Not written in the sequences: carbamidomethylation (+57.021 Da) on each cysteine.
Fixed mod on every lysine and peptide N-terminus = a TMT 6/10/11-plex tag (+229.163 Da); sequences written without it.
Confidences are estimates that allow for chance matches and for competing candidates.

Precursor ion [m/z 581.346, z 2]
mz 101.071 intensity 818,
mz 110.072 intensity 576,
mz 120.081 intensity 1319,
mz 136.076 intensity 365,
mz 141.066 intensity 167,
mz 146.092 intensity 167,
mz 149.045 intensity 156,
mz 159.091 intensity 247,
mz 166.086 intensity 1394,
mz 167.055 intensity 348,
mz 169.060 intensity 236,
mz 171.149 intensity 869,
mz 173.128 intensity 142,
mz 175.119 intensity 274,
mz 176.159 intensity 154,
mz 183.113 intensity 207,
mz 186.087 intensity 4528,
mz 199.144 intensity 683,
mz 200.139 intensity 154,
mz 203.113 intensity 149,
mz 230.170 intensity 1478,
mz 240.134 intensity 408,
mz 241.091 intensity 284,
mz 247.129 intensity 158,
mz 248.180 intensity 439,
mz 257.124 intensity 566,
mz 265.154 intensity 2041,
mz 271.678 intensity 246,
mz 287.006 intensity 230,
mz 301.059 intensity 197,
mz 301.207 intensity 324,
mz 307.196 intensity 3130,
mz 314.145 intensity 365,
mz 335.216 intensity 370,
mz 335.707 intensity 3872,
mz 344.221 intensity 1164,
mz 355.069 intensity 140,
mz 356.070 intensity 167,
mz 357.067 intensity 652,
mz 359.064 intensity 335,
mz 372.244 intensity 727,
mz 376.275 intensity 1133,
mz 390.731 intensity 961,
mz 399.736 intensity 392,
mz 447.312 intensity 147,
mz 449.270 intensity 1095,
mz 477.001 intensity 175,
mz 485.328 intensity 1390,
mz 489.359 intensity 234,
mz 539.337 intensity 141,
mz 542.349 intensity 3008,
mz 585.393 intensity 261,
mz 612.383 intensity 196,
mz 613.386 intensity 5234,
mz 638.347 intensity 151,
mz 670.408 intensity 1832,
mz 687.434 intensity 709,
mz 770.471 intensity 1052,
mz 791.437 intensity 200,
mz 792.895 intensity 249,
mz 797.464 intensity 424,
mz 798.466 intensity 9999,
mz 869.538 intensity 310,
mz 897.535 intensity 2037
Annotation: y1 +F (166.086), y2 +V (265.154), b1 +A (301.207), b2 +A (372.244), b3 +L (485.328), b4 +G (542.349), b5 +A (613.386), b6 +G (670.408), b7 +Q (798.466), b8 +V (897.535), a5 (585.393), a7 (770.471), a8 (869.538), int. VV-28 (171.149), int. GQ (186.087), int. VV (199.144), int. AGQ (257.124), int. GAGQ (314.145), Q immonium (101.071), F immonium (120.081), tag ion (230.170)
Proposed peptide: AALGAGQVVF
Probability: 99%
Runners-up: nothing close
Formula: C51[13C]4H89N12[15N]O14 | Intensity explained: 65% | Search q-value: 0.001 | From protein: Single-stranded-DNA-specific exonuclease RecJ (recJ, A0A6P1ZB21) | Measured neutral mass: 1160.677 Da

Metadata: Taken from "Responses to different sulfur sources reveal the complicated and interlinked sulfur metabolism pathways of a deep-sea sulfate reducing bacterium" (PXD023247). The sample was prepared from Oceanidesulfovibrio marinus. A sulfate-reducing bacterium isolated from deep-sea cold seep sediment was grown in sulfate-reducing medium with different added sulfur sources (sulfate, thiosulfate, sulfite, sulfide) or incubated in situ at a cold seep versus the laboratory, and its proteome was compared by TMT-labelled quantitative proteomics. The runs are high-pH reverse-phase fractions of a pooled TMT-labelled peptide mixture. Digestion protease: trypsin. The instrument was Q Exactive Plus, and the fragmentation method was HCD.